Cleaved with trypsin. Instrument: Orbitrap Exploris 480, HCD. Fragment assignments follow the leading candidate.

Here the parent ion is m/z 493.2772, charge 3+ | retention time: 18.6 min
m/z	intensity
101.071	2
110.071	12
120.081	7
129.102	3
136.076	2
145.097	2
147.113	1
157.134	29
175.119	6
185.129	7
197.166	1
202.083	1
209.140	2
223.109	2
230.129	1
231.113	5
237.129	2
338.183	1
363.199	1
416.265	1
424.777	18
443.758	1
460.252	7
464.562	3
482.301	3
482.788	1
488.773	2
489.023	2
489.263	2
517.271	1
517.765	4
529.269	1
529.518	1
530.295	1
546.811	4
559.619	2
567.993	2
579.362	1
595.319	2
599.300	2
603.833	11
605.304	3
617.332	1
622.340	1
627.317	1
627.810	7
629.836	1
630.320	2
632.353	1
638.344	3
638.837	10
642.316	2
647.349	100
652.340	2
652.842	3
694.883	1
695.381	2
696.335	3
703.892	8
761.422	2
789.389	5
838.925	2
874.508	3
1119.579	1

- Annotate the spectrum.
  175.119 (y1), 338.183 (y2), 579.362 (y4), 424.777 (y6++), 546.811 (y8++), 603.833 (y9++), 647.349 (y10++), 703.892 (y11++), 185.129 (b2), 416.265 (y6-NH3++), 595.319 (y9-NH3++), 638.344 (y10-H2O++), 638.837 (y10-NH3++), 694.883 (y11-H2O++), 695.381 (y11-NH3++), 157.134 (a2), 202.083 (int. SN), 136.076 (Imm-Y)

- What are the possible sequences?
  ALSNEDLRLKYR
Match probability: 99%

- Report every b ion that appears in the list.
  b2.

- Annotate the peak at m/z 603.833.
  m/z: 603.833 | Ion: y9++ | Description: the last 9 residues (NEDLRLKYR), charge 2+